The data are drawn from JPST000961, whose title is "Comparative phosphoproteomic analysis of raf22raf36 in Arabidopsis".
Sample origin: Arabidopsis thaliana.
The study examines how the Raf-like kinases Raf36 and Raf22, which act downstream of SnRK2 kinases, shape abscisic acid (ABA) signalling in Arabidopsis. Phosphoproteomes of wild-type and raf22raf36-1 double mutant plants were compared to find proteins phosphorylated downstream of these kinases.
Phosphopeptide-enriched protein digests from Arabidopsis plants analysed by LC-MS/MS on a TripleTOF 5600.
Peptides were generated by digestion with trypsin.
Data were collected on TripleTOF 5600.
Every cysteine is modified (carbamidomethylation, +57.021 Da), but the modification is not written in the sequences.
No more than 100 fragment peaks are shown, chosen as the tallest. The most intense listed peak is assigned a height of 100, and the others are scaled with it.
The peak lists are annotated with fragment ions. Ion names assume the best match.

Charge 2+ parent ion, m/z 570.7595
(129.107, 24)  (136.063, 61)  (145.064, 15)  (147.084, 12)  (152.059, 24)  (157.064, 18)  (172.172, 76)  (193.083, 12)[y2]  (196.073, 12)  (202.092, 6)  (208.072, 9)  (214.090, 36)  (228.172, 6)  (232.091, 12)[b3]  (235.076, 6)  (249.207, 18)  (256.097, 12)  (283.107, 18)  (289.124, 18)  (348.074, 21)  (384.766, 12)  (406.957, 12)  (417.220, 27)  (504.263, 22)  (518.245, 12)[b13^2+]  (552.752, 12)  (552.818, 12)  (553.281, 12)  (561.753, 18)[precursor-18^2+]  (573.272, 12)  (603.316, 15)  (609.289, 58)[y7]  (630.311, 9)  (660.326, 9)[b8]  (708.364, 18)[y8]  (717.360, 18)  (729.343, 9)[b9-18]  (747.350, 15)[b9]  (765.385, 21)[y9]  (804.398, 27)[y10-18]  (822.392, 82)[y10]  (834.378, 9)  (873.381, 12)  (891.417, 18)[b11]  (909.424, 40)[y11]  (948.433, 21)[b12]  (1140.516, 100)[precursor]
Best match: GSSSGGVKSSGGSS
Confidence: 99%
Formula: C42H73N15O22
Calculated monoisotopic mass: 1139.5055 Da
Matched intensity: 45%
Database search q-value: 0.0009
Protein match: Keratin, type II cytoskeletal 1 (KRT1, P04264)
Protein positions: 617-630
Protein's organism: Homo sapiens
Neutral mass: 1139.504 Da
Specificity: one end was not made by the enzyme
Stretches of unproven order: G1-S3, S10-G11